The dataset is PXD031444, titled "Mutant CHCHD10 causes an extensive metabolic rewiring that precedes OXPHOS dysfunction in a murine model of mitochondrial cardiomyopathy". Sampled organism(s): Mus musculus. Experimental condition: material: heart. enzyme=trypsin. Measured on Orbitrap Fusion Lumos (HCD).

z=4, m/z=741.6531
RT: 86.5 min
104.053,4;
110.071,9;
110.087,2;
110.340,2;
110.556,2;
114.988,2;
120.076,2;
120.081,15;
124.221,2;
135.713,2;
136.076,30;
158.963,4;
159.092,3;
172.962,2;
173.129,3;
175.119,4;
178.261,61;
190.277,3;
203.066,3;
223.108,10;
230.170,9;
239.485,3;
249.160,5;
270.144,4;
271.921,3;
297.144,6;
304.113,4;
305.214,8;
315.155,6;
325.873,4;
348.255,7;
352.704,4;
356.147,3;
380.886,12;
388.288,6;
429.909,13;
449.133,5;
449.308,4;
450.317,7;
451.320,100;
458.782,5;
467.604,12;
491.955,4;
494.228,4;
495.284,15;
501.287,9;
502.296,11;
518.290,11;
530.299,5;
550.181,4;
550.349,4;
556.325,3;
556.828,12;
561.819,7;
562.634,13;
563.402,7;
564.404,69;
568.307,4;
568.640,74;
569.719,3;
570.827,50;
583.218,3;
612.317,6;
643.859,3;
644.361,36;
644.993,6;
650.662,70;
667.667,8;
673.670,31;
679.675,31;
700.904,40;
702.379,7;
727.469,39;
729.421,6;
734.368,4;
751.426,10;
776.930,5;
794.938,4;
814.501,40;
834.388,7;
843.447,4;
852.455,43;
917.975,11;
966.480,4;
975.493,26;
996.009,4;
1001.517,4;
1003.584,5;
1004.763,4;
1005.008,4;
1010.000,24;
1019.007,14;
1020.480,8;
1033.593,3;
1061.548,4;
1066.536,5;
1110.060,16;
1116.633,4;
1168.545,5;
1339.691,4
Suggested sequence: (tmtpro)-GRGELVSHFLTSDMDSLSYLK(tmtpro)
P(correct): 99%
Modified residues: a TMTpro tag on the N-terminus and a TMTpro tag on K21
Molecular formula: C119[13C]14H213N29[15N]4O40S
Error: +3.8 ppm
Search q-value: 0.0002
Organism: Mus musculus
Residues the ladder does not order: G1-E4, L5-V6
Peak assignments: immonium M 104.053, immonium H 110.071, immonium F 120.081, immonium Y 136.076, int(SD) 203.066, int(TSD) 304.113, whole tag 305.214, b4^2 352.704, b8^3 380.886, b9^3 429.909, int(SDMD) 449.133, y1 451.320, b6^2 458.782, b10^3 467.604, b11^3 501.287, b7^2 502.296, b12^3 530.299, y7-H2O^2 556.325, b8-H2O^2 561.819, y2 564.404, b13^3 568.640, b8^2 570.827, b14^3 612.317, b9^2 644.361, b15^3 650.662, b16^3 679.675, b10^2 700.904, y3 727.469, b11^2 751.426, b12^2 794.938, y4 814.501, b13-H2O^2 843.447, b13^2 852.455, b14^2 917.975, b15-H2O^2 966.480, b15^2 975.493, b7 1003.584, b16-H2O^2 1010.000, b16^2 1019.007, b17-H2O^2 1066.536, b18-H2O^2 1110.060